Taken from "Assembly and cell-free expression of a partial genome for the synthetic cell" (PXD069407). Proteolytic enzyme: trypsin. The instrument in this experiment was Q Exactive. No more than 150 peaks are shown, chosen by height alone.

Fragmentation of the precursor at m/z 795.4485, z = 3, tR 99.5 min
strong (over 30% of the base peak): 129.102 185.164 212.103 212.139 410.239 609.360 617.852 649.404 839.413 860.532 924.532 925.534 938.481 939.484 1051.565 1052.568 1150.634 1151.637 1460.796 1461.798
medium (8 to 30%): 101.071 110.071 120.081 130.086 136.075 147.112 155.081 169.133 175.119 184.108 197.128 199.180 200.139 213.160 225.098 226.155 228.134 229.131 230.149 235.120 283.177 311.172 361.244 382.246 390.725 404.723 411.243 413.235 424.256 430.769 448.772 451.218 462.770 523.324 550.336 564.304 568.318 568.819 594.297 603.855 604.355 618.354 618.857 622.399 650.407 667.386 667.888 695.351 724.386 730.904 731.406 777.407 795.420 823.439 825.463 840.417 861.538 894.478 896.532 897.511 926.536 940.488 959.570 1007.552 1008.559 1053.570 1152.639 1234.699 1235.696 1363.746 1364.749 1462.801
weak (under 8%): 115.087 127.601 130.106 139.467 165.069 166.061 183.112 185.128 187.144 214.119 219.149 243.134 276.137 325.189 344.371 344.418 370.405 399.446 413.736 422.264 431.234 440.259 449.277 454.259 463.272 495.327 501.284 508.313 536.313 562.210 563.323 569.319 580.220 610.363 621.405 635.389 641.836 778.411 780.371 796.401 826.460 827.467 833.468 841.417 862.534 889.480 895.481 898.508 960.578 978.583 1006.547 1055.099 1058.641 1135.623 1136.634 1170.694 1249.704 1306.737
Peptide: M(ox)KPKPVQVPGGVVLVDDTFTIK
Posterior probability: 99%
Molecular formula: C109H182N26O31S | Theoretical neutral mass: 2383.3185 Da | Error: +2.2 ppm | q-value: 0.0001 | Order not shown by the fragments: M1-K2, P3-K4, P5-Q7, T20-I21
Peak annotations: 101.071 is immonium Q | 120.081 is immonium F | 129.102 is y1-H2O | 130.086 is y1-NH3 | 130.106 is y1-H2O+i | 147.112 is y1 | 155.081 is internal PG | 169.133 is internal PV-CO | 185.164 is internal VL-CO | 197.128 is internal PV | 200.139 is internal VQ-CO | 212.103 is internal PGG | 212.139 is b2-CH4SO | 213.160 is internal VL | 214.119 is internal GGV | 226.155 is internal KP | 228.134 is internal VQ | 276.137 is b2 | 311.172 is internal VPGG | 325.189 is internal PVQ | 361.244 is y3 | 404.723 is b7-NH3(2+) | 410.239 is internal PGGVV | 411.243 is internal PGGVV+i | 413.235 is b7(2+) | 413.736 is b7(2+)+i | 424.256 is internal PVQV | 454.259 is b8-NH3(2+) | 462.770 is b8(2+) | 463.272 is b8(2+)+i | 501.284 is b4 | 508.313 is y4 | 523.324 is internal PGGVVL | 550.336 is internal PKPVQ | 568.318 is b11(2+) | 568.819 is b11(2+)+i | 569.319 is b11(2+)+2i | 609.360 is y5 | 610.363 is y5+i | 617.852 is b12(2+) | 618.354 is b12(2+)+i | 618.857 is b12(2+)+2i | 649.404 is internal PKPVQV | 650.407 is internal PKPVQV+i | 667.386 is b13(2+) | 667.888 is b13(2+)+i | 724.386 is y6 | 730.904 is y14(2+) | 731.406 is y14(2+)+i | 825.463 is b7 | 826.460 is b7+i | 827.467 is b7+2i | 839.413 is y7 | 840.417 is y7+i | 841.417 is y7+2i | 860.532 is b8-CH4SO | 861.538 is b8-CH4SO+i | 862.534 is b8-CH4SO+2i | 896.532 is a8 | 924.532 is b8 | 925.534 is b8+i | 926.536 is b8+2i | 938.481 is y8 | 939.484 is y8+i | 940.488 is y8+2i | 1051.565 is y9 | 1052.568 is y9+i | 1053.570 is y9+2i | 1055.099 is y20(2+) | 1135.623 is b11 | 1136.634 is b11+i | 1150.634 is y10 | 1151.637 is y10+i | 1152.639 is y10+2i | 1170.694 is b12-CH4SO | 1234.699 is b12 | 1235.696 is b12+i | 1249.704 is y11 | 1363.746 is y13 | 1364.749 is y13+i | 1460.796 is y14 | 1461.798 is y14+i | 1462.801 is y14+2i